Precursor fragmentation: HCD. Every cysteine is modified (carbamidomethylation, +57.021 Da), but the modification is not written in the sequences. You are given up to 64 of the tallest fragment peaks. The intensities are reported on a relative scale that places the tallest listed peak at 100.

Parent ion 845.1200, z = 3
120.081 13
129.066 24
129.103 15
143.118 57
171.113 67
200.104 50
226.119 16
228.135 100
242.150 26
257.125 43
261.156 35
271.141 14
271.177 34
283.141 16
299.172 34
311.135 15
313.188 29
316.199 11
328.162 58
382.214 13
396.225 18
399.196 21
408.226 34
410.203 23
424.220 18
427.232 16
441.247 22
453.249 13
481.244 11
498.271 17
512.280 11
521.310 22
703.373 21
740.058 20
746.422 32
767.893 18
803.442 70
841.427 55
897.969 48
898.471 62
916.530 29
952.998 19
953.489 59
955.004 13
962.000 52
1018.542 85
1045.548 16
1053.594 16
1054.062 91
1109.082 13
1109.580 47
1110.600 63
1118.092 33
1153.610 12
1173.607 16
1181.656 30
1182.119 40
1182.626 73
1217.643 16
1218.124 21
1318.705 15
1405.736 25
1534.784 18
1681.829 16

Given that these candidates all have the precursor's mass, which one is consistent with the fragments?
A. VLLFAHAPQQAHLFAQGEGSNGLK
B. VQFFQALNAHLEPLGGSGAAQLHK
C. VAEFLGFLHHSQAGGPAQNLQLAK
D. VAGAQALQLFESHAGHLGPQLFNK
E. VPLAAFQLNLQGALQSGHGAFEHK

D - VAGAQALQLFESHAGHLGPQLFNK. Match counts for b and y ions: 2 for A, 3 for B, 3 for C, 28 for D and 1 for E.

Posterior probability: 0.99
Annotation: 120.081: imm F, 129.066: int(AG), 129.103: y1-H2O, 143.118: a2, 171.113: b2, 200.104: int(AQ), 226.119: int(PQ), 228.135: b3, 242.150: int(LQ), 257.125: int(GAQ), 261.156: y2, 271.141: int(AQA), 271.177: a4, 283.141: int(GPQ), 299.172: b4, 313.188: int(QAL), 328.162: int(AGAQ), 396.225: int(LGPQ), 408.226: y3, 410.203: b5-NH3, 427.232: b5, 441.247: int(QALQ), 481.244: b6-NH3, 498.271: b6, 521.310: y4, 703.373: y13^2, 746.422: y6, 767.893: y14^2, 803.442: y7, 841.427: y15^2, 897.969: y16^2, 898.471: y16^2 13C, 916.530: y8, 952.998: y17-H2O^2, 953.489: y17-NH3^2, 962.000: y17^2, 1018.542: y18^2, 1045.548: y19-NH3^2, 1053.594: y9, 1054.062: y19^2, 1109.082: y20-H2O^2, 1109.580: y20-NH3^2, 1110.600: y10, 1118.092: y20^2, 1153.610: y21^2, 1173.607: y22-NH3^2, 1181.656: y11, 1182.119: y22^2, 1182.626: y22^2 13C, 1217.643: y23^2, 1318.705: y12, 1405.736: y13, 1534.784: y14